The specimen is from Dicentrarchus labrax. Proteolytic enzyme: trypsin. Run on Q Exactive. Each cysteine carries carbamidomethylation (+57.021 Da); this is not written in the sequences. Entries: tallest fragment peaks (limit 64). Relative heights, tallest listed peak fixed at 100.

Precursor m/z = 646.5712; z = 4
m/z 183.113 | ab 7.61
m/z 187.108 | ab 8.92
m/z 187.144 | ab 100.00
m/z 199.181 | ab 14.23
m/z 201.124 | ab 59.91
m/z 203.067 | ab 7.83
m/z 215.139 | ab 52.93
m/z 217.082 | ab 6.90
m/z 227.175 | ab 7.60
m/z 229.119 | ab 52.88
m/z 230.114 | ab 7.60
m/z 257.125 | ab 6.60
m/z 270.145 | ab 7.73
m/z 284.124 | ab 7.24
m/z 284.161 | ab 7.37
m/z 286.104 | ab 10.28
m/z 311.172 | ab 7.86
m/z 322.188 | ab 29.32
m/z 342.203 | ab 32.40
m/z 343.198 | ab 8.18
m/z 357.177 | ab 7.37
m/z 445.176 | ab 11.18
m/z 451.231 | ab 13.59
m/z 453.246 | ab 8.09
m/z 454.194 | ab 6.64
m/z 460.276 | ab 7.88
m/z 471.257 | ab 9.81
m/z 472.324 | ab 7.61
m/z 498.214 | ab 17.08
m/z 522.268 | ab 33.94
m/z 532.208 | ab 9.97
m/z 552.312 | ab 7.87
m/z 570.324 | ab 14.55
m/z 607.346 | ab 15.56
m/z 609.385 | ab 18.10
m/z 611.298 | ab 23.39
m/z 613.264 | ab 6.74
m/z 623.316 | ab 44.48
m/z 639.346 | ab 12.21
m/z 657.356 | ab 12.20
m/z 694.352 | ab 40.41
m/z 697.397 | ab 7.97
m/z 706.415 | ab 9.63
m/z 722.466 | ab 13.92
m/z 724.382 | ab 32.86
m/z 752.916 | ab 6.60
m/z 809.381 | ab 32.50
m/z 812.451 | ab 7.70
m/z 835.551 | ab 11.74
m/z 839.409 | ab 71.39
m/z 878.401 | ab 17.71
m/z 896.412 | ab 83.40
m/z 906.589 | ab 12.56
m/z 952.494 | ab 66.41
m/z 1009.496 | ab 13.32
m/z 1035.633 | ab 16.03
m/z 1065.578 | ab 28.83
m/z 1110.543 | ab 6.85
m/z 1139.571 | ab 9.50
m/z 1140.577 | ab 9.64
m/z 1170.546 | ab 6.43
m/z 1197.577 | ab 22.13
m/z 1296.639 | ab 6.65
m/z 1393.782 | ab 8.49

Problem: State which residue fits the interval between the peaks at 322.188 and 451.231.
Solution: A residue mass of 129.043, that of glutamate (E), matches the observed gap of 129.043.

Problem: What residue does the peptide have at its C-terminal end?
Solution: That is arginine (R).

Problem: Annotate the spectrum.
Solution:
mz,ion
322.188,y(2)+ +FR
451.231,y(3)+ +E
522.268,y(4)+ +A
623.316,y(5)+ +T
694.352,y(6)+ +A
809.381,y(7)+ +D
896.412,y(8)+ +S
1009.496,y(9)+ +I
1110.543,y(10)+ +T
1197.577,y(11)+ +S
1296.639,y(12)+ +V
215.139,b(2)+ +TL
343.198,b(3)+ +Q
471.257,b(5)+ +GA
570.324,b(6)+ +V
657.356,b(7)+ +S
878.401,y(8)-H2O+
453.246,b(5)-H2O+
552.312,b(6)-H2O+
639.346,b(7)-H2O+
1170.546,b(12)-H2O+
187.144,a(2)+
183.113,internal IS-H2O
187.108,internal VS
201.124,internal IS
203.067,internal DS
217.082,internal TD
257.125,internal QGA
284.161,internal VSP
445.176,internal PMTD
532.208,internal PMTDS

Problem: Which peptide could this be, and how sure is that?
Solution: TLQGAVSPMTDSVVSTISDATAEFR
Chance of being right: 0.99

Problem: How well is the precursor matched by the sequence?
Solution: theoretical_mz=646.5706; error=+0.9 ppm.

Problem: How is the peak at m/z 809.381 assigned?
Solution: The signal at m/z 809.381 is annotated y(7)+: the last 7 residues (DATAEFR), charge 1+.